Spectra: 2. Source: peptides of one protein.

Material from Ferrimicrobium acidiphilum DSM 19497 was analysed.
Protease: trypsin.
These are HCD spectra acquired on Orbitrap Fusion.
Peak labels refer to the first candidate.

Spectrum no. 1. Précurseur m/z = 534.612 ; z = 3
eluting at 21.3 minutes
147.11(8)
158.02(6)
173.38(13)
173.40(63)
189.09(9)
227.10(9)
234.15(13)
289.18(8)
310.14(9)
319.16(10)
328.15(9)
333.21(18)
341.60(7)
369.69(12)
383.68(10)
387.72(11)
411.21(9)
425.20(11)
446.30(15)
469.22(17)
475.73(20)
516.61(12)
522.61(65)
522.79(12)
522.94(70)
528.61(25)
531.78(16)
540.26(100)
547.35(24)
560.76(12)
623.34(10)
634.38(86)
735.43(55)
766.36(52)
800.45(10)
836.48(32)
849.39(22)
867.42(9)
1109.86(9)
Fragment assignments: 147.11 is y1; 189.09 is int TS; 227.10 is int PE; 234.15 is y2; 310.14 is int PET-H2O; 319.16 is b6^2; 328.15 is int PET; 333.21 is y3; 383.68 is b7^2; 425.20 is b8-H2O^2; 446.30 is y4; 469.22 is b4; 475.73 is b9-H2O^2; 522.79 is y10-H2O^2; 528.61 is precursor-H2O^3; 531.78 is y10^2; 540.26 is b5; 547.35 is y5; 634.38 is y6; 735.43 is y7; 766.36 is b7; 836.48 is y8; 849.39 is b8-H2O; 867.42 is b8
Suggested sequence: M(+15.99)IHAAPETTSTIVSK (confident, 99%)

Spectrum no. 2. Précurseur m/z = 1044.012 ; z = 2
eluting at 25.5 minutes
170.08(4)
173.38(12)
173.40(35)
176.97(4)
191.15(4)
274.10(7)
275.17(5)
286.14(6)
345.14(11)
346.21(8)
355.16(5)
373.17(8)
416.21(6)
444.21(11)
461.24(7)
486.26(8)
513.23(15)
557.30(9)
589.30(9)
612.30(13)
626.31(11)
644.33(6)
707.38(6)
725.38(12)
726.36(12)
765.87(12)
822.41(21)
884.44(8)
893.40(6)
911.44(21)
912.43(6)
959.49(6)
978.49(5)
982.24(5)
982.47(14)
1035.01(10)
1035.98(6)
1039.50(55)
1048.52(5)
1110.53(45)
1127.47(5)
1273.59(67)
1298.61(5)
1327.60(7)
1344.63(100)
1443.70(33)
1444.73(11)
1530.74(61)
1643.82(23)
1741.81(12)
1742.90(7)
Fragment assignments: 274.10 is int SGE; 275.17 is y3; 286.14 is int GEV; 345.14 is b4; 346.21 is y4; 373.17 is int SGEV; 416.21 is a5; 444.21 is b5; 461.24 is y5; 557.30 is b6; 589.30 is y6; 626.31 is b7-H2O; 644.33 is b7; 725.38 is b8-H2O; 726.36 is y7; 765.87 is y16^2; 822.41 is y17^2; 911.44 is y9; 959.49 is b10-H2O; 982.47 is y10; 1035.01 is precursor-H2O^2; 1039.50 is y11; 1110.53 is y12; 1273.59 is y13; 1327.60 is y14-NH3; 1344.63 is y14; 1443.70 is y15; 1530.74 is y16; 1643.82 is y17; 1741.81 is b18; 1742.90 is y18
Suggested sequence: ASGEVLSVAYAGAGQHQDAGAK (confident, 99%)

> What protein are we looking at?
FeS cluster assembly protein SufB (sufB, A0A0D8FY05).

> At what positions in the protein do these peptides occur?
ASGEVLSVAYAGAGQHQDAGAK (310-331), MIHAAPETTSTIVSK (332-346).

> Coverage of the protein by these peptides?
37 of 466 residues, which is 8%.